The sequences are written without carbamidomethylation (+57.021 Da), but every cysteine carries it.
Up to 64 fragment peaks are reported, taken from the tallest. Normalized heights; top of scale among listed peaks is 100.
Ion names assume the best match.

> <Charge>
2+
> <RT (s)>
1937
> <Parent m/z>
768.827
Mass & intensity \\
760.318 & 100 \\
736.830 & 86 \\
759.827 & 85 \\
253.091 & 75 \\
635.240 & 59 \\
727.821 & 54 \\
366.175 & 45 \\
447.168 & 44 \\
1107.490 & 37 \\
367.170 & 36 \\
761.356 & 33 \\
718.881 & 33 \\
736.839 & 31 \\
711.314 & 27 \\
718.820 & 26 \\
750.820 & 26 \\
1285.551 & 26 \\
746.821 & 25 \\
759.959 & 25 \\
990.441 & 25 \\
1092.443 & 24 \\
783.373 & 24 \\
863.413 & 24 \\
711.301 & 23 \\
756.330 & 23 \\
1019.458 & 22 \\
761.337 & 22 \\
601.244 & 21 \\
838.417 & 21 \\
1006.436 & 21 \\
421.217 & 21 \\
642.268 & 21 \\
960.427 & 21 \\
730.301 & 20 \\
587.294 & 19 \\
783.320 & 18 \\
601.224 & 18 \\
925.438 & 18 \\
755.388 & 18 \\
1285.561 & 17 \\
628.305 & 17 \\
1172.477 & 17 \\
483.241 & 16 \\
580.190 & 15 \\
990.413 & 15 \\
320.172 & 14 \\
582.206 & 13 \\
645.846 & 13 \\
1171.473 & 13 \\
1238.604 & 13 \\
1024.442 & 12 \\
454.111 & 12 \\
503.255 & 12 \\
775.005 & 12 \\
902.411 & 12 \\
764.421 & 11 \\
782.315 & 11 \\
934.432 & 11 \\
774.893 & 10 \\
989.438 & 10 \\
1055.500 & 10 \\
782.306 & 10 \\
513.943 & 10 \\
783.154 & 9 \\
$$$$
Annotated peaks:
253.09,b2
366.18,b3
447.17,y3
503.26,int. IM(+15.99)EI
635.24,y5
711.31,y11^2+
736.83,precursor-CH4SO^2+
759.83,precursor-H2O^2+
760.32,precursor-NH3^2+
782.32,y6
902.41,b7
925.44,b8-CH4SO
989.44,b8
1006.44,y8-H2O
1024.44,y8
1171.47,y9
1172.48,y9 M+1
Best match: DHIM(+15.99)EIFSTY(+79.97)GK (secure, 99%)
Molecular formula: C65H98N15O24PS; Monoisotopic mass: 1535.6367 Da; Bond coverage: 8 of 11; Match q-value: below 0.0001; Protein: RNA-binding protein with serine-rich domain 1 (RNPS1, Q15287); Species: Homo sapiens

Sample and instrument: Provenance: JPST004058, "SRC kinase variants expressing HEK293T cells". Species sampled: Homo sapiens. Sample conditions: strain: HEK293T; material: cell lysate; extract: TiO2 phosphopeptide enrichment. The protein sample was treated with trypsin for digestion.